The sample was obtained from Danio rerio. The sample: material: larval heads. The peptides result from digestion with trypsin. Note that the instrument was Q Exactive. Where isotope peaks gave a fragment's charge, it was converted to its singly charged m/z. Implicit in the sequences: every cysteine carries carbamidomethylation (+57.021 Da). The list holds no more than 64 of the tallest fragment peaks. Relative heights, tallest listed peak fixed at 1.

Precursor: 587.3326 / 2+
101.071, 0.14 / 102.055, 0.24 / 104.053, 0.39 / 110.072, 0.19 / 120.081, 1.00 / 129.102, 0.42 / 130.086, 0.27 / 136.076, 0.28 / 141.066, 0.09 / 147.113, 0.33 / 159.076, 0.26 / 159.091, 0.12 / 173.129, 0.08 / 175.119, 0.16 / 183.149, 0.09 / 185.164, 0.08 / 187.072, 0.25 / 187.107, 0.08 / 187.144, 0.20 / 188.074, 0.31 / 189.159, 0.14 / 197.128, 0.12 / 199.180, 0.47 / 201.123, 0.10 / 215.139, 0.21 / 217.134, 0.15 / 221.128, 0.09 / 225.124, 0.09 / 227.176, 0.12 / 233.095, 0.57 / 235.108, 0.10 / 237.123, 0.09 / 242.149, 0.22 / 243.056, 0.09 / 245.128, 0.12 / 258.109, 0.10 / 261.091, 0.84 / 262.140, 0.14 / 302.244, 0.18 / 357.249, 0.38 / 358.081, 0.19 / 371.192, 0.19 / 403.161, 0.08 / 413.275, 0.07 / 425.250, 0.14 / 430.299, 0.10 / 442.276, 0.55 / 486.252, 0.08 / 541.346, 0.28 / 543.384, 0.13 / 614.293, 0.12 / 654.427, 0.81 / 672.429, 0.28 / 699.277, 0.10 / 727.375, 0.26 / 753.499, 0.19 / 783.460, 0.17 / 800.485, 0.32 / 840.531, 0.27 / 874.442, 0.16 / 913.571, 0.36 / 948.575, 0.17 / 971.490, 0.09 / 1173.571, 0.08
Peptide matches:
1) GEFSVLVPGLR (0.99)
Modified residues: none
Chemical formula: C54H88N14O15
Theoretical neutral mass: 1172.6554 Da
Backbone bonds with an ion: 7 of 10
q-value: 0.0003
Peak labels:
101.071, 0.14 "none" / 102.055, 0.24 "immonium E" / 104.053, 0.39 "none" / 110.072, 0.19 "none" / 120.081, 1.00 "immonium F" / 129.102, 0.42 "none" / 130.086, 0.27 "none" / 136.076, 0.28 "none" / 141.066, 0.09 "none" / 147.113, 0.33 "none" / 159.076, 0.26 "a2+" / 159.091, 0.12 "none" / 173.129, 0.08 "none" / 175.119, 0.16 "y1+" / 183.149, 0.09 "none" / 185.164, 0.08 "none" / 187.072, 0.25 "b2+" / 187.107, 0.08 "none" / 187.144, 0.20 "none" / 188.074, 0.31 "none" / 189.159, 0.14 "none" / 197.128, 0.12 "none" / 199.180, 0.47 "none" / 201.123, 0.10 "none" / 215.139, 0.21 "none" / 217.134, 0.15 "none" / 221.128, 0.09 "none" / 225.124, 0.09 "none" / 227.176, 0.12 "none" / 233.095, 0.57 "none" / 235.108, 0.10 "none" / 237.123, 0.09 "none" / 242.149, 0.22 "none" / 243.056, 0.09 "none" / 245.128, 0.12 "none" / 258.109, 0.10 "none" / 261.091, 0.84 "none" / 262.140, 0.14 "none" / 302.244, 0.18 "none" / 357.249, 0.38 "none" / 358.081, 0.19 "none" / 371.192, 0.19 "none" / 403.161, 0.08 "b4-H2O+" / 413.275, 0.07 "none" / 425.250, 0.14 "y4-NH3+" / 430.299, 0.10 "none" / 442.276, 0.55 "y4+" / 486.252, 0.08 "none" / 541.346, 0.28 "y5+" / 543.384, 0.13 "none" / 614.293, 0.12 "none" / 654.427, 0.81 "y6+" / 672.429, 0.28 "none" / 699.277, 0.10 "none" / 727.375, 0.26 "none" / 753.499, 0.19 "y7+" / 783.460, 0.17 "none" / 800.485, 0.32 "none" / 840.531, 0.27 "y8+" / 874.442, 0.16 "none" / 913.571, 0.36 "none" / 948.575, 0.17 "none" / 971.490, 0.09 "none" / 1173.571, 0.08 "none"